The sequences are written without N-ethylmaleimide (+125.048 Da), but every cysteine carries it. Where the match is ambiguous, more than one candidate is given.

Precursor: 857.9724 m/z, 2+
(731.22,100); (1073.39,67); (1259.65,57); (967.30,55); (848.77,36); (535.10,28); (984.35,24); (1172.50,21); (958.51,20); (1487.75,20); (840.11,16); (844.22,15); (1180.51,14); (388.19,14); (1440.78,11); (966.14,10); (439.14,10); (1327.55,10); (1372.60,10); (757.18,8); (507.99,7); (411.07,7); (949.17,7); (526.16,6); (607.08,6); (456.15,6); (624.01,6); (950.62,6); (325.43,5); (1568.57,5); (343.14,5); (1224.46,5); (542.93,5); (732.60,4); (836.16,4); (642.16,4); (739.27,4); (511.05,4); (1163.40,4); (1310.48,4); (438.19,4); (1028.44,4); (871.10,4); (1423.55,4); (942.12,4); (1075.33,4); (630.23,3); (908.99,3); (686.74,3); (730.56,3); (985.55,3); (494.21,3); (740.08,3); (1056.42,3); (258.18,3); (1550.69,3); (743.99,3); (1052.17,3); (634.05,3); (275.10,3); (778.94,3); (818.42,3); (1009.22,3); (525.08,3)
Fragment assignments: 275.10 [y2], 343.14 [b3], 388.19 [y3], 438.19 [b4-H2O], 439.14 [b4-NH3], 456.15 [b4], 525.08 [b5-H2O], 526.16 [b5-NH3], 535.10 [y4], 630.23 [y11^2+], 642.16 [b6], 686.74 [y12^2+], 731.22 [y6], 739.27 [b7-H2O], 757.18 [b7], 844.22 [y7], 848.77 [precursor-H2O^2+], 871.10 [b8], 958.51 [y8], 967.30 [b9-NH3], 984.35 [b9], 985.55 [b9 M+1], 1056.42 [y9-NH3], 1073.39 [y9], 1163.40 [b11-NH3], 1172.50 [y10], 1180.51 [b11], 1259.65 [y11], 1310.48 [b12-NH3], 1327.55 [b12], 1372.60 [y12], 1423.55 [b13-NH3], 1440.78 [b13], 1487.75 [y13], 1550.69 [b14-H2O]
Match: QVDISVDNLPVFLQK
Est. probability: 99%
Modified residues: none
Theoretical neutral mass: 1713.9301 Da
Mass error: +0.1 ppm
Explained intensity: 80%
Backbone bonds with an ion: 11 of 14
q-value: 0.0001
Precursor neutral mass: 1713.930 Da

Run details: enzyme=trypsin. Fragment spectra were generated by CID and measured on Orbitrap Fusion Lumos. Expect fragment mass errors of up to 0.5 m/z.